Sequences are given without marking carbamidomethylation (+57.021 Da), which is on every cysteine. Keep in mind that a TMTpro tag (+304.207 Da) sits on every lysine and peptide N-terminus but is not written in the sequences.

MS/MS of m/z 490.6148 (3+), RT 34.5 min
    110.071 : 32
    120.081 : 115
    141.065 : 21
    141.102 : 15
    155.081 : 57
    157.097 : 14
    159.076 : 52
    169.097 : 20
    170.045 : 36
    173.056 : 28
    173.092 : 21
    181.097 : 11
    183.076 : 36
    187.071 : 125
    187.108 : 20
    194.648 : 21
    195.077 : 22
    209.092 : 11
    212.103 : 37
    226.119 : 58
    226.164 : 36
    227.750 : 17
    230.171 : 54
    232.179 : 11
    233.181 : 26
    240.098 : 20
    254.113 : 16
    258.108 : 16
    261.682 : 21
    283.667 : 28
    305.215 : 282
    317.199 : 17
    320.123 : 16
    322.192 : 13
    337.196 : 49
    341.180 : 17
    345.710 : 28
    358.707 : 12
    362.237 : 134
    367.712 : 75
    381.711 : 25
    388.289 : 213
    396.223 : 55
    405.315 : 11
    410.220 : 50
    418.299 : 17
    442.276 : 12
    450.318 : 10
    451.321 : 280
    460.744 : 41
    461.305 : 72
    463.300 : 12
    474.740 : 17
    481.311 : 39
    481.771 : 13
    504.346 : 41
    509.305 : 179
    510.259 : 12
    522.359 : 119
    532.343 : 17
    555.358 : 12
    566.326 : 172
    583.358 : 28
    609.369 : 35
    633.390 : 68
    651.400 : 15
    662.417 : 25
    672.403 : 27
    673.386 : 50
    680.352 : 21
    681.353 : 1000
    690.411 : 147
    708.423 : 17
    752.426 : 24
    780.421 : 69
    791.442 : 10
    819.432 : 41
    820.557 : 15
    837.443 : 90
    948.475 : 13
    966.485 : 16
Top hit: GFGDVGE[Dehydrated]AK (moderate)
Precursor neutral mass: 1468.823 Da
Fragment annotation:
mz,ion
120.081,Imm-F
155.081,int(E[Dehydrated]A-28)
157.097,int(VG)
173.056,int(GD)
183.076,int(E[Dehydrated]A)
226.164,y1^2
240.098,int(GE[Dehydrated]A)
261.682,y2^2
305.215,cleaved tag
317.199,y3^2
320.123,int(FGD)
337.196,y4-17^2
345.710,y4^2
362.237,b1
451.321,y1
481.311,a2
504.346,y2-18
509.305,b2
522.359,y2
566.326,b3
633.390,y3
672.403,y4-18
673.386,y4-17
681.353,b4
690.411,y4
752.426,a5
780.421,b5
819.432,b6-18
837.443,b6
948.475,b7

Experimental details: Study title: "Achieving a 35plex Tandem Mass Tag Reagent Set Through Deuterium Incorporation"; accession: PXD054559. The sample was obtained from Homo sapiens. Conditions of this sample: material: cells. The enzyme used for digestion was trypsin. Fragmented by HCD.